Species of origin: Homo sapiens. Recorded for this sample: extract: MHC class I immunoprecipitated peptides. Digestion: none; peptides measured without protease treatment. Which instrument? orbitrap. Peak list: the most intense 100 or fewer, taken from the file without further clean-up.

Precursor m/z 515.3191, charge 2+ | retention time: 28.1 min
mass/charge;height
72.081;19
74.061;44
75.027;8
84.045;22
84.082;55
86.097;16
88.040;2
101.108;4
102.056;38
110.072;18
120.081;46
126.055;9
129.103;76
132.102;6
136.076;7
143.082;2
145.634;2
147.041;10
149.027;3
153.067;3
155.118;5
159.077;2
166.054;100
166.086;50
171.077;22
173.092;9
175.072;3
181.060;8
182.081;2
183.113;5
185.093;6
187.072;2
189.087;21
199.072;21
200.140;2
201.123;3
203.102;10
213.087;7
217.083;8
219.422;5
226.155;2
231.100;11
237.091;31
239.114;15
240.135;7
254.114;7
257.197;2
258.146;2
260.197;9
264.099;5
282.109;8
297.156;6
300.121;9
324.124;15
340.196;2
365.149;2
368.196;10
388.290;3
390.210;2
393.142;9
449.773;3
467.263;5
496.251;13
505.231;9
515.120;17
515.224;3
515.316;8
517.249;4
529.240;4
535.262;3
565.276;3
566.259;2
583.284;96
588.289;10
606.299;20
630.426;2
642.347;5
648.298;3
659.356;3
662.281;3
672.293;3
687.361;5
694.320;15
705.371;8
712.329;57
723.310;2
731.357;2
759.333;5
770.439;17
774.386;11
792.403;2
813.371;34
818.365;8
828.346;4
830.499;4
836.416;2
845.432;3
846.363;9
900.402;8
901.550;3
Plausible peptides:
1. KAAELEKKL (85%)
Modifications: none; Formula: C46H84N12O14; Intensity explained: 16%; Backbone bonds with an ion: 5 of 8; Protein: Protein diaphanous homolog 1 (DIAPH1, O60610); Location: 480-488
Fragment annotation:
132.10 → y1
260.20 → y2
388.29 → y3
630.43 → y5
830.50 → y7
200.14 → b2
642.35 → b6
770.44 → b7
449.77 → b8^2
183.11 → b2-17
101.11 → a1
515.32 → p^2
84.05 → E-18 immonium
84.08 → K-17 immonium
86.10 → L/I immonium
102.06 → E immonium
Probably co-isolated: HTPAGAAVSAM[Oxidation], 2+, precursor 514.75. Ions: y1 166.05, y2 237.09, b2 239.11, y3 324.12, b6 535.26, b7 606.30, b8 705.37, b9 792.40